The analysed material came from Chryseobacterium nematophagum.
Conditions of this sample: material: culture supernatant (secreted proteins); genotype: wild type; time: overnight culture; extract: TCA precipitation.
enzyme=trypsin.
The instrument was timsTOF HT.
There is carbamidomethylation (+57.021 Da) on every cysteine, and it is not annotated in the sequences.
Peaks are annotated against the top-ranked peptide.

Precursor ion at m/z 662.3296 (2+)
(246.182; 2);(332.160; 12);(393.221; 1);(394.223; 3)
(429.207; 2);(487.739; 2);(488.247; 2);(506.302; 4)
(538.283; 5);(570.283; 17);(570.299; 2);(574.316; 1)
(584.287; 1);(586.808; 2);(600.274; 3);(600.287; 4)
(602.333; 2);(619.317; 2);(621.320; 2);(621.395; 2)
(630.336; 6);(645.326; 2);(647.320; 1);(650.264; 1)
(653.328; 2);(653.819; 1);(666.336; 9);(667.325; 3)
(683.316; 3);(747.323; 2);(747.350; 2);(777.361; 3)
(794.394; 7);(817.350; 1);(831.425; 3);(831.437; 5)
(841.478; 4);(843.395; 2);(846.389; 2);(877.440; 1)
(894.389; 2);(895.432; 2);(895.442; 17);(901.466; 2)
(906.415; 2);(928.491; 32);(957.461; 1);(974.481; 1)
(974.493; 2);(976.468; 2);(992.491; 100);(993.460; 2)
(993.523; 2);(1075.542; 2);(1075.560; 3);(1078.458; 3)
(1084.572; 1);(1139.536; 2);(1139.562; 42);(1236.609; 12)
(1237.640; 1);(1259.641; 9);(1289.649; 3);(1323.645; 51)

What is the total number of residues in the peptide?
11 residues long.

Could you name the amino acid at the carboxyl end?
Lysine, i.e. K.

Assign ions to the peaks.
992.491 is y8 | 1323.645 is prec | 1139.562 is y9 | 928.491 is y8-CH4SO | 895.442 is y7 | 570.283 is y9++ | 332.160 is b3 | 1236.609 is y10 | 666.336 is y5 | 794.394 is y6 | 538.283 is y9-CH4SO++ | 831.437 is y7-CH4SO | 506.302 is y4 | 600.287 is internal-PTQCL | 1078.458 is b9 | 1075.560 is y9-CH4SO | 777.361 is y6-NH3 | 602.333 is y5-CH4SO | 487.739 is y8-H2O++ | 653.328 is prec-H2O++ | 246.182 is y2 | 747.323 is internal-PTQCLM[Oxidation] | 429.207 is b4 | 877.440 is y7-H2O | 393.221 is y3 | 653.819 is prec-NH3++ | 974.481 is y8-H2O

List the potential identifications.
SPFPTQCLM[Oxidation]VK
Match probability: 99%
Also possible: none

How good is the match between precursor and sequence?
theoretical_mz=662.3254; error=+6.3 ppm.

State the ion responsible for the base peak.
m/z 992.491 is identified as y8, representing the last 8 residues (PTQCLMVK), charge 1+.

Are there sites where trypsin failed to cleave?
The peptide contains none.